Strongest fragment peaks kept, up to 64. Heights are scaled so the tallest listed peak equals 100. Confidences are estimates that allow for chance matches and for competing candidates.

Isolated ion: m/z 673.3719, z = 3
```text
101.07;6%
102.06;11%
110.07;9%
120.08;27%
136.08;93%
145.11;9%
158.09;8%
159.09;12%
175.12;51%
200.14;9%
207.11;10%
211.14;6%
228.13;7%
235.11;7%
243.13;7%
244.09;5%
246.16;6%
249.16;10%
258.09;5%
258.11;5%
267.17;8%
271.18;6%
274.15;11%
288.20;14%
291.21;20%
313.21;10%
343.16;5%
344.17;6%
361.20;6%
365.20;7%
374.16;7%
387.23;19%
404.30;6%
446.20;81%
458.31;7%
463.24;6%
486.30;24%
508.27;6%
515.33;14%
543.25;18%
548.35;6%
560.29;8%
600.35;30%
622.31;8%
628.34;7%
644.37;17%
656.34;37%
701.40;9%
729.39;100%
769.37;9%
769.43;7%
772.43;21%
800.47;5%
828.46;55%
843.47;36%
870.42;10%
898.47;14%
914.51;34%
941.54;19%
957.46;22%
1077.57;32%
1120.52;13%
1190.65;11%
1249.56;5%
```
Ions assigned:
175.12	y1
288.20	y2
515.33	y4
644.37	y5
772.43	y6
843.47	y7
914.51	y8
1077.57	y9
1190.65	y10
274.15	b1
387.23	b2
486.30	b3
600.35	b4
729.39	b5
828.46	b6
941.54	b7
158.09	y1-NH3
271.18	y2-NH3
246.16	a1
458.31	a3
701.40	a5
800.47	a6
200.14	internal NL-CO
207.11	internal YA-CO
228.13	internal NL
235.11	internal YA
244.09	internal NE
258.11	internal QE
343.16	internal VNE
101.07	immonium Q
102.06	immonium E
136.08	immonium Y
145.11	cleaved tag
Possible identities: {"(itraq4)-ELVNEVIYAAQENLIR": "99%"}
Formula: C87[13C]3H148N23[15N]O28 | Monoisotopic mass: 2017.0966 Da | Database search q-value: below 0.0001 | Protein: Beta-gamma crystallin domain containing 3 (Crybg3, A0A338P6N4) | Observed mass: 2017.094 Da

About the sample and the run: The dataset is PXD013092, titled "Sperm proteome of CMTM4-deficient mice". Organism(s): Mus musculus. Protein cleavage by trypsin. Acquisition instrument: Q Exactive.